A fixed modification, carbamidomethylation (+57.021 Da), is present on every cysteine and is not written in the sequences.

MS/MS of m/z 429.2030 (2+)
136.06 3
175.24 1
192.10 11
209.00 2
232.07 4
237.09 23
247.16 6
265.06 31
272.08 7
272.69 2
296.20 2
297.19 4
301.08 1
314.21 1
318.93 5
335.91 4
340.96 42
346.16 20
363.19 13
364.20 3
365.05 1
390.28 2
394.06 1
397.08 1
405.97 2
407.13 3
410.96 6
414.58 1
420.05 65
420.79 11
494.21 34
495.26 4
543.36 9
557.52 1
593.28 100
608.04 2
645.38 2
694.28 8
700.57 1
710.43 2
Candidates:
* YTVMMGR - secure, 99%
Molecular formula: C36H60N10O10S2
Theoretical neutral mass: 856.3935 Da
Error: -2.4 ppm
Matched intensity: 71%
From protein: Adenylosuccinate lyase (purB, P12047)
Taxon: Bacillus subtilis
Observed mass: 856.391 Da
Residues the ladder does not order: G6-R7
Ions assigned: 232.07 is y2, 363.19 is y3, 494.21 is y4, 593.28 is y5, 297.19 is y5(2+), 694.28 is y6, 265.06 is b2, 364.20 is b3, 495.26 is b4, 247.16 is b2-H2O, 237.09 is a2, 346.16 is b3-H2O or y3-NH3, 420.05 is parent-H2O(2+)

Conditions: Origin (species): Bacillus subtilis subsp. subtilis str. 168. The protein sample was treated with trypsin for digestion. The method of fragmentation was CID. Fragment m/z values are accurate only to about 0.5.